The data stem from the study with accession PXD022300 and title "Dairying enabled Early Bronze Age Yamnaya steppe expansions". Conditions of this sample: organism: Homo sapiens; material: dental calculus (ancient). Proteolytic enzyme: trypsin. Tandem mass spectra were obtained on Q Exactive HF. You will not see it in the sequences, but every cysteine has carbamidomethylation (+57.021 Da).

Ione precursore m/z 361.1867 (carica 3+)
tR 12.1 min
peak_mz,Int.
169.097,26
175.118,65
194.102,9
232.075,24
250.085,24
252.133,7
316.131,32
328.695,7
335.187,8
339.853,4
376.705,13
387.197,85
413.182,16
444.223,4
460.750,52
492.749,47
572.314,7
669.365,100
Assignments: 169.097: int. PA | 175.118: y1 | 194.102: y3²⁺ | 316.131: int. PAM(ox) | 335.187: y6²⁺ | 339.853: precursor-CH4SO³⁺ | 387.197: y3 | 413.182: b4 | 444.223: y8²⁺ | 460.750: y9-CH4SO²⁺ | 492.749: y9²⁺ | 572.314: y5 | 669.365: y6
ID: PPAM(ox)PGKPDR (good, 95%)
Modifications: oxidation on M4; Chemical formula: C46H76N14O14S; Precursor mass error: -0.3 ppm; Intensity explained: 86%; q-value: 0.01; Termini: one end was not made by the enzyme